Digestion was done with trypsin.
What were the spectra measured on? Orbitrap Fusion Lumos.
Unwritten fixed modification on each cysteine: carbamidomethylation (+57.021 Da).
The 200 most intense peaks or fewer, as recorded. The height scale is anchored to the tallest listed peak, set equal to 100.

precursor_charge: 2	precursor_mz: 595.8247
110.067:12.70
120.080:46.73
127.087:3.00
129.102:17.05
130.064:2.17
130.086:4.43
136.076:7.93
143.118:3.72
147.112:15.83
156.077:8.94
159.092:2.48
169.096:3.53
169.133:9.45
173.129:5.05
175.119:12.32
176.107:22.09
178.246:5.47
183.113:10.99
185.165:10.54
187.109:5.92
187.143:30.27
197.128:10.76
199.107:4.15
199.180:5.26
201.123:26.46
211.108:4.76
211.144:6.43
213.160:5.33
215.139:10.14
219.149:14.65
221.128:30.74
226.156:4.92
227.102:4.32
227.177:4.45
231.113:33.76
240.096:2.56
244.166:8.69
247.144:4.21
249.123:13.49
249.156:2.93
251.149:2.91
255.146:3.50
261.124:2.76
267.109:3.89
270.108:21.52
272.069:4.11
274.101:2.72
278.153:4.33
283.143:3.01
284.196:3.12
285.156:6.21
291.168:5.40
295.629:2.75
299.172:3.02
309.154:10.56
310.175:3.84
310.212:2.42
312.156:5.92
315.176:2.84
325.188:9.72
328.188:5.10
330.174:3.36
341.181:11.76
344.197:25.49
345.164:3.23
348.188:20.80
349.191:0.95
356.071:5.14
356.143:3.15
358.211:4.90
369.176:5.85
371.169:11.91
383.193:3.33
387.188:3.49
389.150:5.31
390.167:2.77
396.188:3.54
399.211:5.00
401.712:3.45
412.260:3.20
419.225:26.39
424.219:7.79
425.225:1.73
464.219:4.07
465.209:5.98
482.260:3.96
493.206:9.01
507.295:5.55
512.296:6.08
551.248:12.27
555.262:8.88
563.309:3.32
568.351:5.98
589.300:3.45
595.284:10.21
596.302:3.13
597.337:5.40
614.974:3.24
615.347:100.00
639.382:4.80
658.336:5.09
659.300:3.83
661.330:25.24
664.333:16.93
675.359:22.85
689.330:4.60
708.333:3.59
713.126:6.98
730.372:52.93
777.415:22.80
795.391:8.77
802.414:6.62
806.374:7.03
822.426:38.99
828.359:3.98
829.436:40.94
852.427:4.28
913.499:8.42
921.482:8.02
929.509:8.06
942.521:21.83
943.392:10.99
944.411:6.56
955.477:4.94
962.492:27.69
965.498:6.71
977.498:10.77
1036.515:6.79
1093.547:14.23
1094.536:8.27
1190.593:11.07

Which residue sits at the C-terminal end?
Lysine [K].

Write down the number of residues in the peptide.
Residue count: 12.

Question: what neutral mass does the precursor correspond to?
1189.635 Da, where the mass equals 2 times (m/z − 1.00728).

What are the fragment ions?
- y1 +K, 147.112
- y3 +SG, 291.168
- y4 +G, 348.188
- y5 +A, 419.225
- y7 +PV, 615.347
- y8 +D, 730.372
- y9 +V, 829.436
- y10 +L, 942.521
- b2 +FT, 249.123
- y1-H2O, 129.102
- y1-NH3, 130.086
- y2-NH3, 187.109
- y4-H2O, 330.174
- y7-H2O 2+, 299.172
- b2-H2O, 231.113
- b3-H2O, 344.197
- a2, 221.128
- int VDP, 312.156
- int PVAG, 325.188
- int LVD, 328.188
- int DPVA, 383.193
- imm. F, 120.080
- y4 iso1, 349.191

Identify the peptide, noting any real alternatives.
FTLVDPVAGSGK
Certainty: firm

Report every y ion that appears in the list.
y1, y3, y4, y5, y7, y8, y9 and y10.

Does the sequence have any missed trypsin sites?
Zero missed sites.